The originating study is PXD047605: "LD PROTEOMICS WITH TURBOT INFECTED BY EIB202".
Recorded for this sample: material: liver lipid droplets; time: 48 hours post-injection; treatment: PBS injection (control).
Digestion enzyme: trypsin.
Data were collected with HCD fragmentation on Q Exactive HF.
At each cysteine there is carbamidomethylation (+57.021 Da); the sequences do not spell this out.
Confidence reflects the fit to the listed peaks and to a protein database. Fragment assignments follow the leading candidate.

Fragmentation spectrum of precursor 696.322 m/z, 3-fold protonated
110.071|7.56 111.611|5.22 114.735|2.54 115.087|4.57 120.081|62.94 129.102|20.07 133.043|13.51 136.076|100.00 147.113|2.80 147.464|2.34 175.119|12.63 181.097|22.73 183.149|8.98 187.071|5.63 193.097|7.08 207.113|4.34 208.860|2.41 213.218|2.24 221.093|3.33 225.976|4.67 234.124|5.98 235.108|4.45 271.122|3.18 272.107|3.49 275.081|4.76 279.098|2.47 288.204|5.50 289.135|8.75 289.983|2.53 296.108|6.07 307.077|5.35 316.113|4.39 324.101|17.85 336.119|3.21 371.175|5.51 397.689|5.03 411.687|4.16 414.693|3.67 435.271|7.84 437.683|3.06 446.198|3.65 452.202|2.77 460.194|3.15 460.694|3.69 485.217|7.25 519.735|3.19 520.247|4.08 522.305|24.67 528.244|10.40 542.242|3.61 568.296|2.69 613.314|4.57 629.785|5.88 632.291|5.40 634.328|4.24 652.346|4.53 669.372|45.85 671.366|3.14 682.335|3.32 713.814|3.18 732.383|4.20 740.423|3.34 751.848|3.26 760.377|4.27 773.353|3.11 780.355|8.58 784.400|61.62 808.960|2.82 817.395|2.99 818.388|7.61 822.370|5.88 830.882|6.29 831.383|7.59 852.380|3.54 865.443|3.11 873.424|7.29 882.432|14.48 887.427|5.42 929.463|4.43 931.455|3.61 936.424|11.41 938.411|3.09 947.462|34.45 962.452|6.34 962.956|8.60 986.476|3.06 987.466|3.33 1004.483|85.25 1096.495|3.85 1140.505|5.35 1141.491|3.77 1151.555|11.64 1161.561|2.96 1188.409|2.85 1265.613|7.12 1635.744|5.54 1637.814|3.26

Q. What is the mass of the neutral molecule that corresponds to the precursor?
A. Mass (neutral) 2085.944 Da, computed as (m/z − 1.00728) × 3.

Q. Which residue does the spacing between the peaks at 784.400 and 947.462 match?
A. The difference is 163.062, which corresponds to tyrosine (Y), residue mass 163.063.

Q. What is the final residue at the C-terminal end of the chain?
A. It is arginine (R).

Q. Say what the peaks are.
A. 175.119 = y1 +R; 288.204 = y2 +L; 435.271 = y3 +F; 522.305 = y4 +S; 669.372 = y5 +F; 784.400 = y6 +D; 947.462 = y7 +Y; 1004.483 = y8 +G; 1151.555 = y9 +F; 1265.613 = y10 +N; 1635.744 = y13 +PLC; 818.388 = y13^2; 882.432 = y14^2 +K; 962.452 = y15^2 +C; 324.101 = b2 +YC; 452.202 = b3 +K; 822.370 = b6 +PLC; 411.687 = b6^2; 936.424 = b7 +N; 542.242 = b8^2 +F; 1140.505 = b9 +G; 652.346 = y5-NH3; 929.463 = y7-H2O; 986.476 = y8-H2O; 987.466 = y8-NH3; 873.424 = y14-H2O^2; 460.194 = b7-NH3^2; 296.108 = a2; 193.097 = GY-CO internal; 207.113 = FS-CO internal; 221.093 = GY internal; 235.108 = FS internal; 275.081 = CN internal; 279.098 = YD internal; 289.135 = CK internal; 336.119 = GYD internal; 371.175 = PLC internal; 485.217 = PLCN internal; 632.291 = PLCNF internal; 120.081 = immonium F; 133.043 = immonium C(cam); 136.076 = immonium Y; 460.694 = b7-NH3^2 isotope; 962.956 = y15^2 isotope

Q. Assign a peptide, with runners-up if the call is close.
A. YCKPLCNFGYDFSFLR
Estimated probability: 99%

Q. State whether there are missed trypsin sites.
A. There are none.

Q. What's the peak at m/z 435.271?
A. Identity of m/z 435.271: y3 - the last 3 residues (FLR), charge 1+.